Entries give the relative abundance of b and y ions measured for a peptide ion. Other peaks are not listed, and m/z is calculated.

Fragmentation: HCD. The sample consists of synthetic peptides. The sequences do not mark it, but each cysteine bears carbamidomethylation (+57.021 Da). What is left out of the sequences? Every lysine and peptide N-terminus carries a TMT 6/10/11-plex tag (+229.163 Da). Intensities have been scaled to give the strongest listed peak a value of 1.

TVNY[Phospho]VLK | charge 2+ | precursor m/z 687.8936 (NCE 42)
```
331.218;0.900 (b1)
376.276;1.000 (y1)
430.286;0.490 (b2)
489.360;0.630 (y2)
544.329;0.520 (b3)
588.428;0.300 (y3)
787.359;0.450 (b4)
831.458;0.090 (y4)
886.427;0.270 (b5)
945.501;0.140 (y5)
999.511;0.140 (b6)
1044.569;0.070 (y6)
```

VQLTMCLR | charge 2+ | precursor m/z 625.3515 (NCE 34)
```
175.119;1.000 (y1)
288.203;0.160 (y2)
329.239;0.840 (b1)
397.207;0.790 (y6²⁺)
448.234;0.090 (y3)
457.297;0.450 (b2)
570.381;0.340 (b3)
579.274;0.100 (y4)
671.429;0.570 (b4)
680.322;0.320 (y5)
793.406;0.280 (y6)
802.469;0.500 (b5)
921.464;0.880 (y7)
962.500;0.350 (b6)
1075.584;0.230 (b7)
```

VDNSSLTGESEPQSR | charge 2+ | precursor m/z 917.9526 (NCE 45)
```
175.119;0.460 (y1)
262.151;0.160 (y2)
329.239;0.290 (b1)
390.210;0.040 (y3)
444.266;0.730 (b2)
487.262;1.000 (y4)
558.308;0.230 (b3)
616.305;0.040 (y5)
645.341;0.240 (b4)
703.337;0.190 (y6)
732.373;0.400 (b5)
832.380;0.020 (y7)
845.457;0.130 (b6)
889.401;0.070 (y8)
946.504;0.050 (b7)
990.449;0.050 (y9)
1003.526;0.060 (b8)
1103.533;0.030 (y10)
1132.568;0.050 (b9)
1190.565;0.030 (y11)
1219.600;0.020 (b10)
1277.597;0.020 (y12)
1348.643;0.010 (b11)
1391.640;0.060 (y13)
```

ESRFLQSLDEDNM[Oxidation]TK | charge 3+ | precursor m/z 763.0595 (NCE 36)
```
301.677;0.101 (b3²⁺)
359.213;0.089 (b1)
375.211;0.025 (b4²⁺)
376.276;0.494 (y1)
431.753;0.038 (b5²⁺)
446.245;0.025 (b2)
477.323;0.304 (y2)
495.782;0.089 (b6²⁺)
539.298;0.139 (b7²⁺)
595.840;0.114 (b8²⁺)
602.346;0.038 (b3)
624.359;0.038 (y3)
653.354;1.000 (b9²⁺)
717.875;0.165 (b10²⁺)
738.402;0.089 (y4)
749.414;0.038 (b4)
775.388;0.696 (b11²⁺)
832.410;0.228 (b12²⁺)
853.429;0.038 (y5)
862.498;0.038 (b5)
905.928;0.025 (b13²⁺)
964.983;0.025 (y14²⁺)
982.471;0.063 (y6)
990.557;0.051 (b6)
1077.589;0.038 (b7)
1097.498;0.038 (y7)
1190.673;0.038 (b8)
1305.700;0.101 (b9)
1434.743;0.025 (b10)
1549.770;0.063 (b11)
1663.812;0.025 (b12)
```

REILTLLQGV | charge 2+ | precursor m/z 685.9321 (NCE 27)
```
118.086;0.020 (y1)
175.108;0.040 (y2)
303.166;0.130 (y3)
386.271;0.010 (b1)
416.250;0.050 (y4)
421.768;0.030 (b5²⁺)
478.311;0.120 (b6²⁺)
515.314;0.030 (b2)
529.334;0.010 (y5)
534.853;0.300 (b7²⁺)
598.882;1.000 (b8²⁺)
627.393;0.380 (b9²⁺)
628.398;0.100 (b3)
630.382;0.020 (y6)
741.482;0.040 (b4)
743.466;0.010 (y7)
842.530;0.040 (b5)
955.614;0.090 (b6)
1068.698;0.190 (b7)
1196.756;0.030 (b8)
```

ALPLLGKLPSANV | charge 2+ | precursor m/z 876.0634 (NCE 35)
```
232.129;0.030 (y2)
301.207;0.910 (b1)
414.291;1.000 (b2)
487.251;0.340 (y5)
511.344;0.050 (b3)
576.399;0.420 (b7²⁺)
600.335;0.070 (y6)
624.428;0.170 (b4)
632.941;0.460 (b8²⁺)
669.421;0.060 (y11²⁺)
724.984;0.170 (b10²⁺)
737.512;0.170 (b5)
760.502;0.150 (b11²⁺)
794.534;0.070 (b6)
817.524;0.200 (b12²⁺)
957.593;0.050 (y7)
1014.615;0.180 (y8)
1127.699;0.080 (y9)
1151.792;0.080 (b7)
1240.783;0.030 (y10)
1264.876;0.080 (b8)
1337.835;0.340 (y11)
1450.919;0.040 (y12)
```